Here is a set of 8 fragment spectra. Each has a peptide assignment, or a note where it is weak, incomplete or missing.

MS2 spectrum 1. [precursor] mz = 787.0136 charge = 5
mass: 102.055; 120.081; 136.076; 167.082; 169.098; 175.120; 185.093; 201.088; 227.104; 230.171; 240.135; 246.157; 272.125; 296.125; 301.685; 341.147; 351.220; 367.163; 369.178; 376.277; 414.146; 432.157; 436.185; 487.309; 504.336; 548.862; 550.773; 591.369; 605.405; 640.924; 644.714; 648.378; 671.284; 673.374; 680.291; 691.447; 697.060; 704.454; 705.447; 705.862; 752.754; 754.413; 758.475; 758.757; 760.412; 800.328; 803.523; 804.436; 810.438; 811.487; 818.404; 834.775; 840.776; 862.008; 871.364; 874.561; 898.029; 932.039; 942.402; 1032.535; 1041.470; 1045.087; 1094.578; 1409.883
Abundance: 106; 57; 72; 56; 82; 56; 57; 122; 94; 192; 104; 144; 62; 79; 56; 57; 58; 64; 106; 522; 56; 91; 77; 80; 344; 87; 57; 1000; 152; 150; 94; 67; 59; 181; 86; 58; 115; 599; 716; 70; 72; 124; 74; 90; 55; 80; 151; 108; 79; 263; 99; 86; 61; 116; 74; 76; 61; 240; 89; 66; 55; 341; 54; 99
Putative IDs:
- [TMT6plex]-ALEK[TMT6plex]PVLAEPDTAS[Phospho]PEPSC[Carbamidomethyl]SPAAEAAVLSQK[TMT6plex], strong, 85%
Modified residues: a TMT 6/10/11-plex tag on the N-terminus, a TMT 6/10/11-plex tag on K4, phosphorylation on S14, carbamidomethylation on C19 and a TMT 6/10/11-plex tag on K31
Bonds covered: 12 of 30
Stretches of unproven order: A1-V6, P10-D11, A13-A25
Fragment ions: 102.055 imm(E), 167.082 int PS-H2O, 169.098 int PA, 185.093 int PS, 201.088 int AE, 227.104 int EP, 230.171 cleaved tag, 240.135 int PAA, 272.125 int AAE, 369.178 int PAAE, 376.277 y1, 432.157 int PSC[Carbamidomethyl]S, 487.309 y2-NH3, 504.336 y2, 548.862 b6++, 591.369 y3, 605.405 b7++, 640.924 b8++, 648.378 y11-H2O++, 704.454 y4, 705.447 b9++, 803.523 y5, 811.487 b11++, 862.008 b12++, 874.561 y6, 932.039 b14-H3PO4++, 1045.087 b16-H3PO4++, 1409.883 b9

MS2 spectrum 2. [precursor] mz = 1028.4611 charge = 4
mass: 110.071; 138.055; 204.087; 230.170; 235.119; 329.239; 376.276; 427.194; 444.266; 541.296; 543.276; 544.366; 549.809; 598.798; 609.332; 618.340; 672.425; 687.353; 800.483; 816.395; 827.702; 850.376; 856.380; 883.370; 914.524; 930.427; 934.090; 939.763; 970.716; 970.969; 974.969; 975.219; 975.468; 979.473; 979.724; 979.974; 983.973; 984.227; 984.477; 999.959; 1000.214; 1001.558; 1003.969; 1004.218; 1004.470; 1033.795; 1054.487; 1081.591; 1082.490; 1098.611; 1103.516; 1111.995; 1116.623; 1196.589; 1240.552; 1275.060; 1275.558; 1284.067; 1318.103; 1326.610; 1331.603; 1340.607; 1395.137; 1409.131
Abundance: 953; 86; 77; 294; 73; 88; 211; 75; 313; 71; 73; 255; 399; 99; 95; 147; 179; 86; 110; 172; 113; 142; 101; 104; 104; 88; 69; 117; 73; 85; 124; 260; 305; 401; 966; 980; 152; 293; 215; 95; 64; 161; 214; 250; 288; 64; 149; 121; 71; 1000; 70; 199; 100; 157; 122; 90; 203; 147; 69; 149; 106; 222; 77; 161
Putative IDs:
- [TMT6plex]-VDNEEWTGGGGHS[Phospho]REAVDDQESLHPSNQQVS[Phospho]K[TMT6plex], very strong, 98%
Modified residues: a TMT 6/10/11-plex tag on the N-terminus, phosphorylation on S13, phosphorylation on S31 and a TMT 6/10/11-plex tag on K32
Bonds covered: 9 of 31
Stretches of unproven order: N3-E4, W6-T7, H12-H24, P25-V30
Fragment ions: 110.071 imm(H), 230.170 cleaved tag, 235.119 int HP, 329.239 b1, 376.276 y1, 427.194 int PSNQ, 444.266 b2, 543.276 y2, 544.366 y3-H3PO4, 549.809 y8-H3PO4++, 598.798 y8++, 618.340 y9-H3PO4++, 672.425 y4-H3PO4, 687.353 b4, 800.483 y5-H3PO4, 816.395 b5, 914.524 y6-H3PO4, 1001.558 y7-H3PO4, 1003.969 parent-H3PO4++++, 1004.218 parent-H3PO4++++ isotope, 1004.470 parent-H3PO4++++ 2nd isotope, 1054.487 b18-H3PO4++, 1098.611 y8-H3PO4, 1103.516 b7, 1111.995 b19-H3PO4++, 1196.589 y8, 1240.552 b21-H3PO4++, 1284.067 b22-H3PO4++, 1331.603 b11, 1340.607 b23-H3PO4++, 1409.131 b24-H3PO4++

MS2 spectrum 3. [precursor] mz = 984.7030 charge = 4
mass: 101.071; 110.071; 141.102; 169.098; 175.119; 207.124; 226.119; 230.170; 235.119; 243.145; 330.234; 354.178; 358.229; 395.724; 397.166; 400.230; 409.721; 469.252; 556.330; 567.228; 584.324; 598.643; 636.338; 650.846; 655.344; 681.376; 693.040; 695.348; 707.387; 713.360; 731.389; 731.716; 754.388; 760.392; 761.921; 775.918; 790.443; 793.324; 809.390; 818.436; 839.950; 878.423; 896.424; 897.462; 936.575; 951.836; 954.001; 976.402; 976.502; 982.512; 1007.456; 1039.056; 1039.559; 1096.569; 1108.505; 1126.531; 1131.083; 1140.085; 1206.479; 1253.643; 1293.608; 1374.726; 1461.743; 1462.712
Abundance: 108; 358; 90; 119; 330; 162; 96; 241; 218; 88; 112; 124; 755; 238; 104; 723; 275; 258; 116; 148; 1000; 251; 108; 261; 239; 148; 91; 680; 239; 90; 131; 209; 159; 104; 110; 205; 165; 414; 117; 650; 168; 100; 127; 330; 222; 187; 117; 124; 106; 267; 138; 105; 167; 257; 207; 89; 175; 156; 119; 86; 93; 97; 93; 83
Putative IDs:
- [TMT6plex]-QPEPHPGSLQLHQDLGLDS[Phospho]PAGQTESNPES[Phospho]PQR, weak, 50%
- [TMT6plex]-QPEPHPGSLQLHQDLGLDSPAGQT[Phospho]ESNPES[Phospho]PQR, very weak, 25%
- [TMT6plex]-QPEPHPGSLQLHQDLGLDSPAGQTES[Phospho]NPES[Phospho]PQR, very weak, 20%
The peaks do not settle the modification site.
Fragment ions (top candidate): 101.071 imm(Q), 110.071 imm(H), 141.102 int PA-CO, 169.098 int PA, 175.119 y1, 207.124 int PH-CO, 226.119 int PQ, 230.170 cleaved tag, 235.119 int PH, 330.234 a1, 354.178 int PAGQ, 358.229 b1, 397.166 y6++, 400.230 y3, 409.721 b5++, 469.252 y4-H3PO4, 556.330 a3, 567.228 y4, 584.324 b3, 598.643 b14+++, 636.338 b15+++, 650.846 b10++, 655.344 b16+++, 681.376 b4, 693.040 b17+++, 695.348 y6-H3PO4, 707.387 b11++, 775.918 b12++, 790.443 a5, 793.324 y6, 809.390 y7-H3PO4, 818.436 b5, 839.950 b13++, 896.424 y8-H3PO4, 897.462 b14++, 954.001 b15++, 982.512 b16++, 1039.056 b17++, 1039.559 b17++ isotope, 1096.569 b18++, 1131.083 b19-H3PO4++, 1206.479 y10-H2O

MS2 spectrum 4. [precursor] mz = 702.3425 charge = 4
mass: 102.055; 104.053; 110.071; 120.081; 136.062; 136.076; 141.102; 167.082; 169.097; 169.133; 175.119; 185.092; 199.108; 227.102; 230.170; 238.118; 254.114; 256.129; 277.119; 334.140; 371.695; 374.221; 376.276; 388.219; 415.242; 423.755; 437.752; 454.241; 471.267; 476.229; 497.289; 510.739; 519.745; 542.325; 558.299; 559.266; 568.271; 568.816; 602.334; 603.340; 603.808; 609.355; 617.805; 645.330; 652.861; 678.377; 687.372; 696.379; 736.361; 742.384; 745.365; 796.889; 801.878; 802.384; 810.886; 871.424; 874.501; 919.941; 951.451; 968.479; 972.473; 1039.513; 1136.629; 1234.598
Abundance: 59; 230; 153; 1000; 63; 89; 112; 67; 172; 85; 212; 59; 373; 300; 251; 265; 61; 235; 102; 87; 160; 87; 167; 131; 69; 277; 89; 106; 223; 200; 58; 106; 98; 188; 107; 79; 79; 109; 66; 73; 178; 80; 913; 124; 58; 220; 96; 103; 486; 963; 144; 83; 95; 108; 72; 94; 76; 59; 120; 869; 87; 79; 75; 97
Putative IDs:
- [TMT6plex]-SRS[Phospho]PVDSPVPASMFAPEPSSPGAAR, strong, 85%
- [TMT6plex]-S[Phospho]RSPVDSPVPASMFAPEPSSPGAAR, very weak, 10%
The peaks do not settle the modification site.
Modified residues: a TMT 6/10/11-plex tag on the N-terminus and phosphorylation on S3
Bonds covered: 14 of 24
Stretches of unproven order: S1-D6, P10-S12, P21-A24
Fragment ions (top candidate): 102.055 imm(E), 104.053 imm(M), 120.081 imm(F), 141.102 int PA-CO, 167.082 int SP-H2O, 169.097 int PA, 175.119 y1, 185.092 int SP, 199.108 int PE-CO, 227.102 int PE, 230.170 cleaved tag, 238.118 int PAS-H2O, 256.129 int PAS, 371.695 y8++, 454.241 y5-NH3, 471.267 y5, 476.229 b6++, 510.739 b7-H2O++, 519.745 b7++, 542.325 b3-H3PO4, 558.299 y6, 559.266 b8-H2O++, 568.271 b8++, 568.816 b9-H3PO4++, 617.805 b9++, 645.330 y7, 652.861 b11-H3PO4++, 696.379 b12-H3PO4++, 736.361 b12-H2O++, 742.384 y8, 745.365 b12++, 801.878 b13-H2O++, 802.384 b13-H2O++ isotope, 810.886 b13++, 871.424 y9, 919.941 b15++, 951.451 b6, 968.479 y10, 1039.513 y11, 1136.629 b9-H3PO4, 1234.598 b9

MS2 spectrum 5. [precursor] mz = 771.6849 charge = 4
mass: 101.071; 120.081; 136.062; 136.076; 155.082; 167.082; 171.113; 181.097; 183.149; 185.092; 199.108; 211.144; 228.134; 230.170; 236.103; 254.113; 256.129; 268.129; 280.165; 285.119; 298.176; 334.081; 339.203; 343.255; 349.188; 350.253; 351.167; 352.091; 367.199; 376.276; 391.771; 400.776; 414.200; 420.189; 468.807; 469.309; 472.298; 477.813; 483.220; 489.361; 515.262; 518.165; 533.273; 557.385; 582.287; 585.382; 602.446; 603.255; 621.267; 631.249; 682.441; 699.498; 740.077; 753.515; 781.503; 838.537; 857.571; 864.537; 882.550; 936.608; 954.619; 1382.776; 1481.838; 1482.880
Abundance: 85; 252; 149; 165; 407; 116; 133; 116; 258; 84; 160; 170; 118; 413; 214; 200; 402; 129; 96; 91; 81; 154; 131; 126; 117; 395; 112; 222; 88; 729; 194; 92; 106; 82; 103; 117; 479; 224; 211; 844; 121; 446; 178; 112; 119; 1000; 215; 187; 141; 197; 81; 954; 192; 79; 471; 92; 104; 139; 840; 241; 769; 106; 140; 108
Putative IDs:
- [TMT6plex]-IEIPVTPTSQSVPSS[Phospho]PSIPGTPILK[TMT6plex], weak, 60%
- [TMT6plex]-IEIPVTPTSQSVPSSPS[Phospho]IPGTPILK[TMT6plex], very weak, 20%
- [TMT6plex]-IEIPVTPTSQSVPS[Phospho]SPSIPGTPILK[TMT6plex], very weak, 15%
The peaks do not settle the modification site.
Fragment ions (top candidate): 101.071 imm(Q), 155.082 int PG, 167.082 int PS-H2O, 171.113 int TP-CO, 181.097 int TP-H2O, 183.149 int IP-CO, 185.092 int PS, 199.108 int TP, 211.144 int IP, 230.170 cleaved tag, 256.129 int PGT, 280.165 int PVT-H2O, 298.176 int PVT, 334.081 int PSS[Phospho]-H2O, 343.255 b1, 350.253 y4++, 352.091 int PSS[Phospho], 376.276 y1, 391.771 y5-H2O++, 400.776 y5++, 414.200 int PTSQ, 468.807 y7-H2O++, 469.309 y7-H2O++ isotope, 472.298 b2, 477.813 y7++, 489.361 y2, 557.385 a3, 585.382 b3, 602.446 y3, 682.441 b4, 699.498 y4, 781.503 b5, 857.571 y6, 864.537 b6-H2O, 882.550 b6, 936.608 y7-H2O, 954.619 y7, 1382.776 b11, 1481.838 b12

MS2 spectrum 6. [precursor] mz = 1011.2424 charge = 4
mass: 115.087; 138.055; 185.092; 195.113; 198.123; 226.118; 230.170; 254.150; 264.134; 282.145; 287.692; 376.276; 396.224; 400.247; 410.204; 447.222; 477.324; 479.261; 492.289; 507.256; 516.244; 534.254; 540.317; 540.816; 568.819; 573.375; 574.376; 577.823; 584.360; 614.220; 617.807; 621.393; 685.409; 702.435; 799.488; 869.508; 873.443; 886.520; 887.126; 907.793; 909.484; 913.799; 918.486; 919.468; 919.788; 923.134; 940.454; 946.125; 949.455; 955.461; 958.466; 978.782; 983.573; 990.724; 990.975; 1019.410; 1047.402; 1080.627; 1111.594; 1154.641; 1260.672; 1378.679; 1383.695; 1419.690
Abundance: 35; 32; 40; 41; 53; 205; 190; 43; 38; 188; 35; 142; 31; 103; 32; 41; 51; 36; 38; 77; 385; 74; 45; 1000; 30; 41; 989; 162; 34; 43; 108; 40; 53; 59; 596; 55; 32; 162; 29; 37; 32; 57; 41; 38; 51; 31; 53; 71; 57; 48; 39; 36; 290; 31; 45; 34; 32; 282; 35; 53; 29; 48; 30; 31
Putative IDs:
- [TMT6plex]-GC[Carbamidomethyl]S[Phospho]PPK[TMT6plex]SPEK[TMT6plex]PPQS[Phospho]SSSESC[Carbamidomethyl]PPSPQPTK[TMT6plex], very weak, 15%
- [TMT6plex]-GC[Carbamidomethyl]S[Phospho]PPK[TMT6plex]SPEK[TMT6plex]PPQSS[Phospho]SSESC[Carbamidomethyl]PPSPQPTK[TMT6plex], very weak, 15%
- [TMT6plex]-GC[Carbamidomethyl]S[Phospho]PPK[TMT6plex]SPEK[TMT6plex]PPQSSSS[Phospho]ESC[Carbamidomethyl]PPSPQPTK[TMT6plex], very weak, 15%
- [TMT6plex]-GC[Carbamidomethyl]S[Phospho]PPK[TMT6plex]SPEK[TMT6plex]PPQSSS[Phospho]SESC[Carbamidomethyl]PPSPQPTK[TMT6plex], very weak, 15%
The peaks do not settle the modification site.
Fragment ions (top candidate): 185.092 int SP, 195.113 int PP, 198.123 int PQ-CO, 226.118 int PQ, 230.170 cleaved tag, 264.134 int PPS-H2O, 282.145 int PPS, 287.692 y3++, 376.276 y1, 400.247 y5++, 410.204 int PSPQ, 447.222 b2, 477.324 y2, 492.289 y7++, 507.256 int PPSPQ, 516.244 b3-H3PO4, 540.816 y8++, 574.376 y3, 577.823 b7-H3PO4++, 584.360 int PEK[TMT6plex], 614.220 b3, 617.807 b7-H2O++, 685.409 y4-NH3, 702.435 y4, 799.488 y5, 886.520 y6, 909.484 b10-H2O++, 918.486 b10++, 983.573 y7, 1080.627 y8, 1154.641 b7-H3PO4

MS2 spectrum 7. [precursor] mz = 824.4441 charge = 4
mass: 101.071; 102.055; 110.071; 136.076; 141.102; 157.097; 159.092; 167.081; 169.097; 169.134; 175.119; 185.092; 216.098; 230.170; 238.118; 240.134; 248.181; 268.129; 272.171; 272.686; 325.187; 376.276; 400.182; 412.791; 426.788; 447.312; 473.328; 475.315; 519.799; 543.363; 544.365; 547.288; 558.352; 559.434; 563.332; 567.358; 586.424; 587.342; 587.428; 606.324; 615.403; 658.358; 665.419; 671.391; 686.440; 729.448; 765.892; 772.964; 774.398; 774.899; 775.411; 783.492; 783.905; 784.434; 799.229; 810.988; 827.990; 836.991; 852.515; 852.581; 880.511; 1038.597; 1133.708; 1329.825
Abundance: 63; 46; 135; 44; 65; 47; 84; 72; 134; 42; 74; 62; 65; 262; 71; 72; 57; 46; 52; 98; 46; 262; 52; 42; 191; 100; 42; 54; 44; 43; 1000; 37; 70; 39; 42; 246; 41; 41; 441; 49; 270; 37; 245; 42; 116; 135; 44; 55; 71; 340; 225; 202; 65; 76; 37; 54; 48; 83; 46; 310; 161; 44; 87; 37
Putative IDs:
- [TMT6plex]-K[TMT6plex]PPAPPSPVQSQSPSTNWS[Phospho]PAAPAK[TMT6plex], very strong, 99%
Modified residues: a TMT 6/10/11-plex tag on the N-terminus, a TMT 6/10/11-plex tag on K1, phosphorylation on S19 and a TMT 6/10/11-plex tag on K25
Bonds covered: 15 of 24
Stretches of unproven order: P2-A4, P6-S7, P8-V9, P14-S19
Fragment ions: 101.071 imm(Q), 141.102 int PA-CO, 157.097 int PS-CO, 159.092 imm(W), 167.081 int PS-H2O, 169.097 int PA, 185.092 int PS, 216.098 int QS, 230.170 cleaved tag, 240.134 int PAA, 272.686 y3++, 325.187 int PVQ, 376.276 y1, 400.182 int SQSP, 426.788 b4++, 447.312 y2, 475.315 b5++, 519.799 y8-H3PO4++, 544.365 y3, 547.288 int PPAPPS, 558.352 b7-H2O++, 559.434 a1, 567.358 b7++, 587.428 b1, 606.324 int PPSPVQ, 615.403 y4, 665.419 b9++, 686.440 y5, 729.448 b10++, 772.964 b11++, 783.492 y6, 827.990 b12-H2O++, 836.991 b12++, 852.515 y7-H3PO4, 880.511 b13++, 1038.597 y8-H3PO4, 1133.708 b7, 1329.825 b9

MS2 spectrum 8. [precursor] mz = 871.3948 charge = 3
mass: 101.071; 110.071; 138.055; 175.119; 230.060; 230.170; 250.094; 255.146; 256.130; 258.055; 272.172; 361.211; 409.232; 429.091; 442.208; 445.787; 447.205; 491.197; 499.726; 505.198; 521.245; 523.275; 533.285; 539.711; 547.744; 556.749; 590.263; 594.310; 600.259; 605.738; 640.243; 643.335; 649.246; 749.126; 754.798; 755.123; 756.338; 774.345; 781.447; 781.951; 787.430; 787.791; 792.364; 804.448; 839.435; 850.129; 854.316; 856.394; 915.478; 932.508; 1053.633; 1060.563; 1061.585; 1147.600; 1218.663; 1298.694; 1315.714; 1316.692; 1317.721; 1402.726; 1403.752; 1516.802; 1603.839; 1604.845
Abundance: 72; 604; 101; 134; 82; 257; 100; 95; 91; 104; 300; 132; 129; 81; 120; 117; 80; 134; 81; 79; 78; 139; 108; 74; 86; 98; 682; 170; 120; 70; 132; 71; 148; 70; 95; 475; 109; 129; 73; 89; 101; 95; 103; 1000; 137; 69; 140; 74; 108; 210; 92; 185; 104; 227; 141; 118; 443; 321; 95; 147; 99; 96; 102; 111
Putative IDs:
- [TMT6plex]-MC[Carbamidomethyl]S[Phospho]PSHSNSPASQQPLANHPR, very strong, 98%
Modified residues: a TMT 6/10/11-plex tag on the N-terminus, carbamidomethylation on C2 and phosphorylation on S3
Bonds covered: 14 of 20
Stretches of unproven order: S3-H6, S7-N8, P10-A11, P15-L16
Fragment ions: 101.071 imm(Q), 110.071 imm(H), 175.119 y1, 230.170 cleaved tag, 255.146 y2-NH3, 256.130 int SPA, 272.172 y2, 361.211 b1, 409.232 y3, 499.726 b7-H3PO4++, 505.198 b6++, 521.245 b2, 523.275 y4, 533.285 int PLANH, 539.711 b7-H2O++, 556.749 b8-H3PO4++, 590.263 b3-H3PO4, 594.310 y5, 600.259 b9-H3PO4++, 605.738 b8++, 640.243 b9-H2O++, 649.246 b9++, 774.345 b5-H3PO4, 787.430 y7-NH3, 804.448 y7, 854.316 b5-H2O, 915.478 y8-NH3, 932.508 y8, 1060.563 y9, 1147.600 y10, 1402.726 y13

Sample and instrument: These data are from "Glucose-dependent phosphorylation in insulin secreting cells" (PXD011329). Material from Rattus norvegicus was analysed. Proteolysis was carried out with trypsin. The peptides were measured on LTQ Orbitrap Elite.